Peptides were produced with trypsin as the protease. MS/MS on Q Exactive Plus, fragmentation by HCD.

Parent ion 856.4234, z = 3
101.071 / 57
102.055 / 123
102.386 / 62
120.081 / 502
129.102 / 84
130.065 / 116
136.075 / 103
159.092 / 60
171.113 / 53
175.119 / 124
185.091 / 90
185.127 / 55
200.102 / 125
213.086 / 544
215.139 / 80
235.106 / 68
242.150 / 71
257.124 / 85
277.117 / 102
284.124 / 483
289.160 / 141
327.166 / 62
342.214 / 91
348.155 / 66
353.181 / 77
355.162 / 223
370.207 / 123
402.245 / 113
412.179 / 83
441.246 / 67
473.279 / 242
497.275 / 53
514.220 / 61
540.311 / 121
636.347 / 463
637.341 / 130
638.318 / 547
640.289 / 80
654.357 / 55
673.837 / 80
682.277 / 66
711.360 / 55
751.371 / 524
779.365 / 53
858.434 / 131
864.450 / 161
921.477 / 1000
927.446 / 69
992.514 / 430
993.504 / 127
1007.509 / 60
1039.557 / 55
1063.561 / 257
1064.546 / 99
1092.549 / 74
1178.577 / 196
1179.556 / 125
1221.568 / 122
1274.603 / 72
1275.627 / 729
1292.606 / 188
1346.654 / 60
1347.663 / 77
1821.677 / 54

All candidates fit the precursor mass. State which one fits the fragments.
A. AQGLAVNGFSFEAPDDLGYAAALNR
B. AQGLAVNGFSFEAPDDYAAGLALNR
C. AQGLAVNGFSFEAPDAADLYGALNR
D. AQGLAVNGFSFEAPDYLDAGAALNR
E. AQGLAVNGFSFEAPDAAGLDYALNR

E = AQGLAVNGFSFEAPDAAGLDYALNR.

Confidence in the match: firm, 99%
Ion assignments: 175.119 y1 | 289.160 y2 | 402.245 y3 | 473.279 y4 | 636.347 y5 | 751.371 y6 | 864.450 y7 | 921.477 y8 | 992.514 y9 | 1063.561 y10 | 1178.577 y11 | 1275.627 y12 | 638.318 y12++ | 1346.654 y13 | 673.837 y13++ | 200.102 b2 | 257.124 b3 | 370.207 b4 | 441.246 b5 | 540.311 b6 | 654.357 b7 | 858.434 b9 | 1092.549 b11 | 1292.606 b13 | 353.181 b4-NH3 | 1274.603 b13-H2O | 342.214 a4 | 1064.546 a11 | 171.113 internal-GL | 185.091 internal-PD-CO | 185.127 internal-LA | 213.086 internal-PD | 235.106 internal-FS | 242.150 internal-GLA | 277.117 internal-FE | 284.124 internal-APD | 348.155 internal-FEA | 355.162 internal-APDA | 412.179 internal-PDAAG | 101.071 Q immonium | 102.055 E immonium | 120.081 F immonium | 136.075 Y immonium | 1347.663 y13 iso1